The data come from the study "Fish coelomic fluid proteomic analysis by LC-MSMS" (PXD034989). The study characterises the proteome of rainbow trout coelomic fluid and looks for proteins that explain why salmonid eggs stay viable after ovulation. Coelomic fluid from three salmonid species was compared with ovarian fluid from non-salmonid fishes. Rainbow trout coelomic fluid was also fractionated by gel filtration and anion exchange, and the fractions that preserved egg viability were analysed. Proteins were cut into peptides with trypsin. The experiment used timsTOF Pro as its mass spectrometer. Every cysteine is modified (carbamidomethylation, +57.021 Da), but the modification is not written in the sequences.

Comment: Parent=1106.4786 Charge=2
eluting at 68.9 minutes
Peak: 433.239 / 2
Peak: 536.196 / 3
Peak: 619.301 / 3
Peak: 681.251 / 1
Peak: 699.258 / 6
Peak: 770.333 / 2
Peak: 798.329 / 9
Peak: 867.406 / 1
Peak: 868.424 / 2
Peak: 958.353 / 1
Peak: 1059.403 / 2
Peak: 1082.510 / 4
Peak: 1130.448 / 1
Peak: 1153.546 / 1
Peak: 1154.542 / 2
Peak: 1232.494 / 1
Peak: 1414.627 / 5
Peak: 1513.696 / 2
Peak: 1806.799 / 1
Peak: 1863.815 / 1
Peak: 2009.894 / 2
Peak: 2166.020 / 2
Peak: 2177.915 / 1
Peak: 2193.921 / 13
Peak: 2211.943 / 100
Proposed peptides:
  SDFGEYVCTATNTFGENTAK, 99%
Calculated monoisotopic mass: 2210.9426 Da
Precursor error: +0.0 ppm
Share of listed intensity explained: 86%
Bond coverage: 10 of 19
Neutral mass: 2210.943 Da
Order not fixed by the main ion series: S1-D2, F3-E5, T11-N12, T13-F14, G15-E16, N17-K20
Matched peaks: 433.239 is y4 | 536.196 is b5 | 619.301 is y6 | 681.251 is b6-H2O | 699.258 is b6 | 770.333 is a7 | 798.329 is b7 | 867.406 is y8 | 958.353 is b8 | 1059.403 is b9 | 1082.510 is y10 | 1130.448 is b10 | 1153.546 is y11 | 1414.627 is y13 | 1513.696 is y14 | 2009.894 is y18 | 2211.943 is precursor